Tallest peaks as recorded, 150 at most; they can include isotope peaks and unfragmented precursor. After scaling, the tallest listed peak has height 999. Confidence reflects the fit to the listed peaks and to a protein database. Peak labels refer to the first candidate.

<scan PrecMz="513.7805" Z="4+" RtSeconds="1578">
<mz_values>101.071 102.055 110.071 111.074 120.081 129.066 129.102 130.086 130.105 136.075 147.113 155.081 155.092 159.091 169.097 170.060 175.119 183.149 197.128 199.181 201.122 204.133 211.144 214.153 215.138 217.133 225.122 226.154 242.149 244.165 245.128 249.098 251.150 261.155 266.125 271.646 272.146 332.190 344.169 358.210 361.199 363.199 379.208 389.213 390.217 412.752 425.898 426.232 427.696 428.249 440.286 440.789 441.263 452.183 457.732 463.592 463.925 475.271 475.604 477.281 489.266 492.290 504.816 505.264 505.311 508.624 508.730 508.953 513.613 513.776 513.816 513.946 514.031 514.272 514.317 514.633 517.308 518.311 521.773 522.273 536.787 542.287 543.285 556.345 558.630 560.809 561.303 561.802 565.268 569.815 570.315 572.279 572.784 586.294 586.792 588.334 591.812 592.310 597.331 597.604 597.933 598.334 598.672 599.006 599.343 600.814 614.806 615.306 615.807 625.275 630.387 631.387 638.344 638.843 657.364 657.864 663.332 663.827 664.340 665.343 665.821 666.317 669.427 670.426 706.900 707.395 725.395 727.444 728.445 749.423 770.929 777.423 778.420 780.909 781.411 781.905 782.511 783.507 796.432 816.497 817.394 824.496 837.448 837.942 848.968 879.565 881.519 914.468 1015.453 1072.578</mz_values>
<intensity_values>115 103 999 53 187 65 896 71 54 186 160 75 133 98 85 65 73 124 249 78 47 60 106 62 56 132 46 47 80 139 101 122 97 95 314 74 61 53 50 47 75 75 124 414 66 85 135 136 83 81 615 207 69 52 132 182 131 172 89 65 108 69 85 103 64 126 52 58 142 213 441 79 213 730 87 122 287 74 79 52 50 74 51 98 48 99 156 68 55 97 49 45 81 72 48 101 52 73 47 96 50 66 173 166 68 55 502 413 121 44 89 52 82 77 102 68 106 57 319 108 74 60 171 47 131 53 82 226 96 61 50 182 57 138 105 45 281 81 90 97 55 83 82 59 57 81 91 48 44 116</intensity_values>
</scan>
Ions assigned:
y1+	147.113
y2+	204.133
y3+	261.155
y4+	332.190
y5+	389.213
y6+	517.308
y7+	630.387
y8+	727.444
y9+	824.496
y9++	412.752
y10+	881.519
y10++	441.263
y12++	569.815
y13++	638.344
y13+++	425.898
y14+++	463.592
y16++	780.909
y17++	837.448
y17+++	558.630
b2+	266.125
b3+	379.208
b4+	492.290
b6+	664.340
b7+	777.423
b9++	521.773
b10++	586.294
b11++	614.806
b12++	663.332
y1-H2O+	129.102
y1-NH3+	130.086
y12-H2O++	560.809
y12-NH3++	561.303
b2-NH3+	249.098
b3-H2O+	361.199
b4-NH3+	475.271
a7+	749.423
prec++++	513.776
int(GA)	129.066
int(GP)	155.081
int(PL-CO)	183.149
int(PL)	211.144
int(QL-CO)	214.153
int(QL)	242.149
int(LH)	251.150
imm. Q	101.071
imm. E	102.055
imm. H	110.071
imm. H 13C	111.074
y1-H2O+ 13C	130.105
y5+ 13C	390.217
y13+++ 13C	426.232
y14+++ 13C	463.925
prec++++ 13C	514.031
y6+ 13C	518.311
b9++ 13C	522.273
y12-NH3++ 13C	561.802
y12++ 13C	570.315
b10++ 13C	586.792
b11++ 13C	615.306
b11++ 13C2	615.807
y7+ 13C	631.387
y13++ 13C	638.843
b6+ 13C	665.343
y8+ 13C	728.445
b7+ 13C	778.420
y16++ 13C	781.411
Top hit: HQLLGDLHQEGPPLKGAGGK
Probability correct: 0.99
Other possibilities: nothing close
PTMs: none
Formula: C90H146N28O27
Monoisotopic mass: 2051.0912 Da
Intensity explained: 53%
Backbone bonds with an ion: 17 of 19
Protein match: Microtubule-associated protein tau (MAPT, P10636)
Position in protein: 190-209
Organism: Homo sapiens
Probable second peptide in the scan: KVIQYLAHVASSPK [z=3] - y2+ 244.165, y5+ 489.266, y6+ 588.334, y7+ 725.395, y8+ 796.432, b7+ 816.497, y10+ 1072.578

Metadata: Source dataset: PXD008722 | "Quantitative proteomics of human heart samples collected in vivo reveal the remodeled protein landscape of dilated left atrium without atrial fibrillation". Sample from Homo sapiens. Recorded for this sample: material: right atrium biopsy; clinical group: mitral valve regurgitation; fraction: 6. Peptides were generated by digestion with trypsin. Peptides were fragmented with HCD and the spectra were recorded on Q Exactive.